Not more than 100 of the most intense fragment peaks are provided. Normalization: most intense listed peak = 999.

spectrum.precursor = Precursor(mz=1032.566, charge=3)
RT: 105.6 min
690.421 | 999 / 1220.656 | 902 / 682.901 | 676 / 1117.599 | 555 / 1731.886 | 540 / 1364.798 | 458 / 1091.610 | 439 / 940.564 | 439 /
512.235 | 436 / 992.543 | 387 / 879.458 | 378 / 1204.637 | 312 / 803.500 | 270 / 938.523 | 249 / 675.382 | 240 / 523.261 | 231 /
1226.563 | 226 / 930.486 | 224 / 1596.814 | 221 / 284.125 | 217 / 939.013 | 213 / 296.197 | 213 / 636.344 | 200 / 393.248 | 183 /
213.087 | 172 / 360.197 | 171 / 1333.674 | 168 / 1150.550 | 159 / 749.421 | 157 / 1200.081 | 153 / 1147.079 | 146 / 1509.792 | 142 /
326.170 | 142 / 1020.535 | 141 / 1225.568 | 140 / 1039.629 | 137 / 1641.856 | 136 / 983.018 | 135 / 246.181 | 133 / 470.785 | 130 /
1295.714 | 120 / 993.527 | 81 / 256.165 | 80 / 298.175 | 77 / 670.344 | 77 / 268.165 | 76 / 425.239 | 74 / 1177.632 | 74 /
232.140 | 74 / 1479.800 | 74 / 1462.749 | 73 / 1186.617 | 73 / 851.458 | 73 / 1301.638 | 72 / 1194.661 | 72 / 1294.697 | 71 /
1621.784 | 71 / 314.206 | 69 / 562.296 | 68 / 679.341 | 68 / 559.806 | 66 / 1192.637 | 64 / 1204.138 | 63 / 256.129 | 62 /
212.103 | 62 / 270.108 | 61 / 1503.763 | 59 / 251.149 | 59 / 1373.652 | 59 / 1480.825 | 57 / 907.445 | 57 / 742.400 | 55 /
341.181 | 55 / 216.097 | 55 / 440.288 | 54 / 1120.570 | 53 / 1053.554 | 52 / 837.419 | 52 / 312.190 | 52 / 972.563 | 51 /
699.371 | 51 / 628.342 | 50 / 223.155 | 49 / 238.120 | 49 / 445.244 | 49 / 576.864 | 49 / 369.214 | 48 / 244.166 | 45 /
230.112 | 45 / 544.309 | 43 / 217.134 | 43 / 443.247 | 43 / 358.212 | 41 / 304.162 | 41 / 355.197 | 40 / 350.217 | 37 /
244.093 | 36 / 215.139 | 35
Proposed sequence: VTIVEAEHIVEPGELDPDLVHIPSIFVK (confident)
Modified residues: none; Chemical formula: C143H227N33O43; Explained intensity: 60%; Protein: 3-oxoacid CoA-transferase family, subunit A (MXAN_3790, Q1D5V1); Position in protein: 184-211; Neutral mass: 3094.676 Da
Peak labels: y2 = 246.181 | y3 = 393.248 | y6 = 690.421 | y7 = 803.500 | y8 = 940.564 | y8^2 = 470.785 | y9 = 1039.629 | y10^2 = 576.864 | y12 = 1364.798 | y12^2 = 682.901 | y17^2 = 938.523 | y21^2 = 1177.632 | b3 = 314.206 | b7 = 742.400 | b8 = 879.458 | b9 = 992.543 | b10 = 1091.610 | b11 = 1220.656 | b14 = 1503.763 | b16 = 1731.886 | b21^2 = 1147.079 | y24-NH3^2 = 1333.674 | b3-H2O = 296.197 | a8 = 851.458 | internal DP = 213.087 | internal TI = 215.139 | internal HI-CO = 223.155 | internal HI = 251.149 | internal EPG = 284.125 | internal IPS = 298.175 | internal VEP = 326.170 | internal HIV = 350.217 | internal PDLV = 425.239 | internal TIVE = 443.247 | internal PSIF = 445.244 | internal PGELD = 512.235 | internal PSIFV = 544.309 | internal PDLVH = 562.296 | internal PDLVHI = 675.382

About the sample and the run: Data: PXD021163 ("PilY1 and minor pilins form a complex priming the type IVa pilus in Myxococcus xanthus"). Derived from Myxococcus xanthus DK 1622. Conditions of this sample: strain: DK1622 derivative. The sample was digested using trypsin. Recorded on Q Exactive.